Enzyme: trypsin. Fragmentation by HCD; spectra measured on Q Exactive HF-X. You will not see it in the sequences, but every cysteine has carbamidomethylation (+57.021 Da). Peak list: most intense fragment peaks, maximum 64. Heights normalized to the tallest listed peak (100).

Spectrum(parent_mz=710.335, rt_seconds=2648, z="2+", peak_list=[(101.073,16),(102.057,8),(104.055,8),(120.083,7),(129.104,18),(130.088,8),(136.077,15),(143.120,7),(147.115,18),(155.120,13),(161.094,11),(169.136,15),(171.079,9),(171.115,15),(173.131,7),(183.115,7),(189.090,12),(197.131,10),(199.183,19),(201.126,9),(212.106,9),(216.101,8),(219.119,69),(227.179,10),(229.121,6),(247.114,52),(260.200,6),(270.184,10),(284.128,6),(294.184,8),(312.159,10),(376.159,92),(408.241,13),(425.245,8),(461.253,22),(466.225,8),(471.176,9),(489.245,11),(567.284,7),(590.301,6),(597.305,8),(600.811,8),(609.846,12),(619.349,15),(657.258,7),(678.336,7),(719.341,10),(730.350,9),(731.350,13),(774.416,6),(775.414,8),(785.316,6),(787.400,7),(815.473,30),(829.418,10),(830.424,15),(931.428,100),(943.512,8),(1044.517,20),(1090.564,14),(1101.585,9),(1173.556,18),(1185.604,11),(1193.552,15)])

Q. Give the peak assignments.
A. 101.073 imm. Q, 102.057 imm. E, 104.055 imm. M, 129.104 y1-H2O, 130.088 y1-NH3, 147.115 y1, 183.115 b2-CH4SO, 201.126 internal VE-CO, 219.119 a2, 229.121 internal VE, 247.114 b2, 312.159 b3-CH4SO, 376.159 b3, 425.245 b4-CH4SO, 461.253 y3, 471.176 internal PDEE, 489.245 b4, 590.301 y4, 657.258 internal PDEEW, 678.336 precursor-CH4SO(2+), 719.341 y5, 785.316 internal PDEEWQ, 931.428 y7, 1044.517 y8, 1173.556 y9

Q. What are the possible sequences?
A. M[+15.9949]VEIPDEEWQK (near certain)
Probable co-eluting peptide: GTTSLHPISYQMPVSSAQVK, charge 3, m/z 711.04; its peaks: 597.305 b6, 619.349 y6, 815.473 y8, 1185.604 b11